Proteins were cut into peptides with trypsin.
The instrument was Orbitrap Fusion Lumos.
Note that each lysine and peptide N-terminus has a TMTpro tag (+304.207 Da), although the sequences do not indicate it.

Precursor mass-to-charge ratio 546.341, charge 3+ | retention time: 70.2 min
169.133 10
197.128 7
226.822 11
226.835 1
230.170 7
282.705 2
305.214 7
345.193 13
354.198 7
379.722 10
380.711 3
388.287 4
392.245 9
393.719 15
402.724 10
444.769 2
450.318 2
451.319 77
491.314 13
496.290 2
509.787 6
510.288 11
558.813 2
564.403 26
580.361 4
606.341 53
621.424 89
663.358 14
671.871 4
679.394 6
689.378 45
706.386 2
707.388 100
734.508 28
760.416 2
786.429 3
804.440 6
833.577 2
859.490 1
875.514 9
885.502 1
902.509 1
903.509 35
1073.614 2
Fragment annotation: y1 = 451.32, y2 = 564.40, y2 2+ = 282.71, y3 = 621.42, y4 = 734.51, y5 = 833.58, b1 = 392.25, b2 = 491.31, b3 = 606.34, b4 = 707.39, b5 = 804.44, b6 = 903.51, b8 = 1073.61, b4-H2O = 689.38, b5-H2O = 786.43, b6-H2O = 885.50, a4 = 679.39, a6 = 875.51, PV-CO internal = 169.13, PV internal = 197.13, intact tag = 305.21
Peptide call: SVDTPVIGLK
Estimated confidence: 0.99
Also possible: nothing close
Mods: only the fixed ones
Formula: C62[13C]14H131N13[15N]4O21
Intensity explained: 80%
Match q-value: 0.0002